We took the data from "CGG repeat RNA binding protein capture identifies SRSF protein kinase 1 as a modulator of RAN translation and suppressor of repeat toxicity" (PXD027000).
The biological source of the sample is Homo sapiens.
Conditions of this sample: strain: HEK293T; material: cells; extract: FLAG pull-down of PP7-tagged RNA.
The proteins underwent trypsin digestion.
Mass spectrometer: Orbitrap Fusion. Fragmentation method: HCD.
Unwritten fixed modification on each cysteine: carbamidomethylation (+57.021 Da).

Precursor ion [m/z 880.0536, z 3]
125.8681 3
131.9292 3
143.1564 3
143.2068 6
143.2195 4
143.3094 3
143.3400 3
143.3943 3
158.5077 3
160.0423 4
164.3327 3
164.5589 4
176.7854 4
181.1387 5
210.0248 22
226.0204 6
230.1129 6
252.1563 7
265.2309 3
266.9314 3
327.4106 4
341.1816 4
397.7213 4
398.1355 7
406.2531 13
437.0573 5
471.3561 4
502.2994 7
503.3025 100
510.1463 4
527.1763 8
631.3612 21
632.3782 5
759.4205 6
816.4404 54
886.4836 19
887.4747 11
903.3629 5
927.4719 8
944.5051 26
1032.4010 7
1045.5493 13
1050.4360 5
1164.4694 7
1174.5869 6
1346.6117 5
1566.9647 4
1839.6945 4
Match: EDGNEEDK[Label:2H(4)]ENQGDETQGQQPPQR[Label:13C(6)] [0.99]
Modified residues: a SILAC label on K8 and a heavy SILAC label on R23
Calculated monoisotopic mass: 2637.1420 Da
Error: -1.2 ppm
Share of listed intensity explained: 65%
Cleavages seen: 11 of 22
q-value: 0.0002
From protein: Y-box-binding protein 1 (YBX1, P67809)
Residues: 257-279
Neutral mass: 2637.139 Da
Fragment ions: y1 181.14, y3 406.25, y4 503.30, y4²⁺ 252.16, y5 631.36, y6 759.42, y7 816.44, y8 944.51, y9 1045.55, y10 1174.59, b9 1050.44, b10 1164.47, y8-NH3 927.47, b4-H2O 398.14, b5-H2O 527.18, b8-H2O 903.36, b9-H2O 1032.40, int TQ 230.11